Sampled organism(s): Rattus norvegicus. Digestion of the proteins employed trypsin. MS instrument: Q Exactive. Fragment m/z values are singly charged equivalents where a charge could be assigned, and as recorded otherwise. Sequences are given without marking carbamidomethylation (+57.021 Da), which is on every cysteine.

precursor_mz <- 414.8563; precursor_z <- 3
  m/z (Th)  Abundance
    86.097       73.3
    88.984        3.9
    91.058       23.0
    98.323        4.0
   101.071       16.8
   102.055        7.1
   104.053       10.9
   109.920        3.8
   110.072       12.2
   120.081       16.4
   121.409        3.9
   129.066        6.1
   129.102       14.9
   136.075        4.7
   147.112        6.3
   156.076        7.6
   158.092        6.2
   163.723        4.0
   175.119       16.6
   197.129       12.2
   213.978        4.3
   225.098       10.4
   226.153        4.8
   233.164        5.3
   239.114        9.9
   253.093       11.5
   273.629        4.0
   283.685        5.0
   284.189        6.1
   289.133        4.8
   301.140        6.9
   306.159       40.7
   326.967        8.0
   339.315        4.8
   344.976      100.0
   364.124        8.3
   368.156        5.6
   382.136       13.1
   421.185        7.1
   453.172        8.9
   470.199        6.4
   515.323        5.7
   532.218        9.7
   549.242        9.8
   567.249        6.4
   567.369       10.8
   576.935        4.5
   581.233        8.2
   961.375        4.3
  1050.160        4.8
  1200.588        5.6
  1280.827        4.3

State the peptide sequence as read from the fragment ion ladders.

The precursor's neutral mass is 1241.547 Da, given m/z 414.8563 and charge 3+.

The y series goes from the C-terminus, and its starting value is water plus a proton (19.018):
y1 175.119: +156.101 = R
y2 306.159: +131.040 = M
y3 421.185: +115.026 = D
y4 549.242: +128.057 = Q
Mass difference, last y ion to MH+: 693.31 = a stretch that the mass alone does not identify

b ions in order from the N-terminus, measured from a proton (1.007):
b2 253.093: +252.086 = a gap consistent with D + H
b3 382.136: +129.043 = E
b4 453.172: +71.036 = A
b5 581.233: +128.061 = Q

From b 581.233, y 549.242 and the neutral mass: 113.09 = L/I

Reading, N- to C-terminus: [252.086 Da]EAQLQDMR (unresolved stretches are given as masses). Each L may be isoleucine.

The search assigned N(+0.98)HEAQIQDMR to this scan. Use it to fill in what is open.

Gap 252.086 -> N(+0.98)H (252.086)
The whole peptide comes to 1241.546 Da, against 1241.547 measured.

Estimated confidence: 99%
Fragment ions:
  86.097 immonium L/I
  101.071 immonium Q
  102.055 immonium E
  104.053 immonium M
  110.072 immonium H
  158.092 y1-17
  175.119 y1
  225.098 a2
  253.093 b2
  289.133 y2-17
  306.159 y2
  364.124 b3-18
  382.136 b3
  421.185 y3
  453.172 b4
  532.218 y4-17
  549.242 y4
  581.233 b5